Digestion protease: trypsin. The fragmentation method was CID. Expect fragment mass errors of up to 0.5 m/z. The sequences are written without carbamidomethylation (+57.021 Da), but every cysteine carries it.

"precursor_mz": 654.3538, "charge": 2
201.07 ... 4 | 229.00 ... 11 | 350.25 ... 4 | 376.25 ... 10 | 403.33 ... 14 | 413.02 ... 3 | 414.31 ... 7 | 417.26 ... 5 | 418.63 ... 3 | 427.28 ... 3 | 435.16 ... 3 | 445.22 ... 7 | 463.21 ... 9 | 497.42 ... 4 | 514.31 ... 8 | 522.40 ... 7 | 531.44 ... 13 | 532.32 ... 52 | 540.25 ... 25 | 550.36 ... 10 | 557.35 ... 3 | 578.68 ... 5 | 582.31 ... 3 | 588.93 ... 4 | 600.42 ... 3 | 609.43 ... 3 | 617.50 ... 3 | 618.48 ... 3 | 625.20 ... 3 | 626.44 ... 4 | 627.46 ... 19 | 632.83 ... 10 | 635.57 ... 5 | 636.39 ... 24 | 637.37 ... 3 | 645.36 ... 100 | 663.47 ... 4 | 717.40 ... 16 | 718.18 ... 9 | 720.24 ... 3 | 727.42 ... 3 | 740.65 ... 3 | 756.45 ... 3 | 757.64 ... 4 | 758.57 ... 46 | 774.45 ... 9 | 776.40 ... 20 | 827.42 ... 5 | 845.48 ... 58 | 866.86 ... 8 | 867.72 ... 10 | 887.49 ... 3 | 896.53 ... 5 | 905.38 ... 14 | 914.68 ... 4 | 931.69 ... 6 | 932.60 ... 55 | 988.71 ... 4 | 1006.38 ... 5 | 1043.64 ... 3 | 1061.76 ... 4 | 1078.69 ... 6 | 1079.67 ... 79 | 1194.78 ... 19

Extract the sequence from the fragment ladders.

The precursor ion (m/z 654.3538, charge 2+) has a neutral mass of 1306.693 Da.

The y series goes from the C-terminus, and its starting value is water plus a proton (19.018):
y? 403.33: +384.31 = unidentified residues
y? 532.32: +128.99 = E
y? 758.57: +226.25 = a gap (could be E + P, or L/I + L/I, in either order)
y? 845.48: +86.91 = S
y? 932.60: +87.12 = S
y? 1079.67: +147.07 = F
y? 1194.78: +115.11 = D
Delta mass, final y ion to intact peptide (MH+): 112.92 = L/I

Series: b; read from: N-terminus; start: a proton (1.007):
b2 229.00: +227.99 = a gap (could be D + L/I, or E + V, or M + P, or N + N, in either order)
b3 376.25: +147.25 = F
b4 463.21: +86.96 = S
b5 550.36: +87.15 = S
b6 663.47: +113.11 = L/I
b7 776.40: +112.93 = L/I
b8 905.38: +128.98 = E
b9 1006.38: +101.00 = T
Spacing between the final b ion and MH+ minus water: 283.31 = a gap (could be P + W, in either order)

Putting the steps together: LDFSSLLET<gap 283.31>. This is not a full sequence. L stands for leucine or isoleucine, which have the same mass.

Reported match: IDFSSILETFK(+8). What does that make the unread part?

283.31 = FK(+8) (calculated 283.178)
Its calculated mass is 1306.690 Da, and the precursor gives 1306.693.

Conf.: secure, 99%
Labelled peaks: 1079.67 is y9, 845.48 is y7, 932.60 is y8, 532.32 is y4, 758.57 is y6, 540.25 is y9^2+, 776.40 is b7, 1194.78 is y10, 627.46 is y5-H2O, 403.33 is y3, 905.38 is b8, 531.44 is y9-H2O^2+, 229.00 is b2, 550.36 is b5, 376.25 is b3, 463.21 is b4, 514.31 is y4-H2O, 445.22 is b4-H2O, 522.40 is a5, 827.42 is y7-H2O, 1006.38 is b9, 201.07 is a2, 1061.76 is y9-H2O, 663.47 is b6, 914.68 is y8-H2O, 887.49 is b8-H2O, 435.16 is a4